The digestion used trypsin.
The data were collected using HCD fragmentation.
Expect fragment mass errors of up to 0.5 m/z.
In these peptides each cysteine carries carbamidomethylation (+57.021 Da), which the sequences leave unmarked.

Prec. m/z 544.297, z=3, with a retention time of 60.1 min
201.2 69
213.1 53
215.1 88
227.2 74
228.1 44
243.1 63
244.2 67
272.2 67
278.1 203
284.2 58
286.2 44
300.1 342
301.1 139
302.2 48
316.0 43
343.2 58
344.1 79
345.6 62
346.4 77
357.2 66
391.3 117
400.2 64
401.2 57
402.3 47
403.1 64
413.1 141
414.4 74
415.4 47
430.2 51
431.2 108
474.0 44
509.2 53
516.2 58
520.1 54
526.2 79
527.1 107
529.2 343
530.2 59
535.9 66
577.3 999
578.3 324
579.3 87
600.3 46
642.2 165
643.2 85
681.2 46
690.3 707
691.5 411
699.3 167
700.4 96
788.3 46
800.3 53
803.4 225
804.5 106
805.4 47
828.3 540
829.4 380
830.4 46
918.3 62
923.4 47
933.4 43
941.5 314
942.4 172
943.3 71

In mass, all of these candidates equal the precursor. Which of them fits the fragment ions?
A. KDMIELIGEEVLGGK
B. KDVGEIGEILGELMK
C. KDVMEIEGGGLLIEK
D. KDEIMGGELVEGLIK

Chosen: B (KDVGEIGEILGELMK).

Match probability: 0.99
Fragment matches: 278.1 is y2, 391.3 is y3, 520.1 is y4, 577.3 is y5, 690.3 is y6, 345.6 is y6^2, 803.4 is y7, 244.2 is b2, 343.2 is b3, 400.2 is b4, 529.2 is b5, 642.2 is b6, 699.3 is b7, 828.3 is b8, 941.5 is b9, 923.4 is b9-H2O, 530.2 is b5 13C, 578.3 is y5 13C, 643.2 is b6 13C, 700.4 is b7 13C, 804.5 is y7 13C, 942.4 is b9 13C